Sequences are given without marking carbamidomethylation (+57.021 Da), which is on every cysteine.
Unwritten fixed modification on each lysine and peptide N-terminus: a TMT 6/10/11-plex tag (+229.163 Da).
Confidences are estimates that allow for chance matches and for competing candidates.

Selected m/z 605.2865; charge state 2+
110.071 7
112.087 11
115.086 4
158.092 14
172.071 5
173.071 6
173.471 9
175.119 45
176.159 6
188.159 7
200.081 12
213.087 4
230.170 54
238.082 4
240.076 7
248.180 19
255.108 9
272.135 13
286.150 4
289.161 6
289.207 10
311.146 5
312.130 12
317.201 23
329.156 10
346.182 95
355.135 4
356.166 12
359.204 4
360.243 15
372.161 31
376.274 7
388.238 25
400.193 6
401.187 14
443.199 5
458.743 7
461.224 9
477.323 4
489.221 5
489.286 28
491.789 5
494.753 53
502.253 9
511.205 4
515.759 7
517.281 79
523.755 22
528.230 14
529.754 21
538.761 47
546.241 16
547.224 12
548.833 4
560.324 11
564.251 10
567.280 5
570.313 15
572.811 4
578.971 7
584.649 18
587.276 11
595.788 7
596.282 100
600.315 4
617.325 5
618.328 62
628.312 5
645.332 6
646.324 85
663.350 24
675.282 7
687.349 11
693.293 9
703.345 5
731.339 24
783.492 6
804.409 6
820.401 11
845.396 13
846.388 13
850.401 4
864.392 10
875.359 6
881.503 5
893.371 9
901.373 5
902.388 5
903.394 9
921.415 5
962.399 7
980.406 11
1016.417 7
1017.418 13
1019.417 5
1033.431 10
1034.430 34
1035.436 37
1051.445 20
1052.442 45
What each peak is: 112.087 is imm. R-NH3; 158.092 is y1-NH3; 172.071 is int GN; 175.119 is y1; 230.170 is whole tag; 272.135 is y2-NH3; 289.161 is y2; 289.207 is a1; 317.201 is b1; 329.156 is y3-NH3; 346.182 is y3; 360.243 is a2; 388.238 is b2; 489.286 is a3; 517.281 is b3; 546.241 is y4-H2O; 547.224 is y4-NH3; 564.251 is y4; 596.282 is p-H2O²⁺; 618.328 is a4; 628.312 is b4-H2O; 646.324 is b4; 675.282 is y5-H2O; 693.293 is y5; 846.388 is b5-H2O; 864.392 is b5; 875.359 is y7-H2O; 893.371 is y7; 903.394 is b6-H2O; 921.415 is b6
Putative IDs:
- SAEEW[+31.9898]GNR: fairly high, 90%
Modified residues: dioxidation on W5; Matched intensity: 49%; Bond coverage: 7 of 7; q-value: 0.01; Taxon: Chaetomium thermophilum; Measured neutral mass: 1208.558 Da

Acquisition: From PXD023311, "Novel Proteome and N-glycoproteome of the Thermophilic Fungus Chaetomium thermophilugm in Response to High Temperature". Sampled organism(s): Thermochaetoides thermophila. Sample details: strain: CGMCC 3.17990; material: mycelium; medium: CCM medium; time: 3 days growth; temperature: 30, 50 and 55 °C mixed in one TMT set; fraction: 5. Protease used: trypsin. Instrument and fragmentation method: Q Exactive Plus, HCD.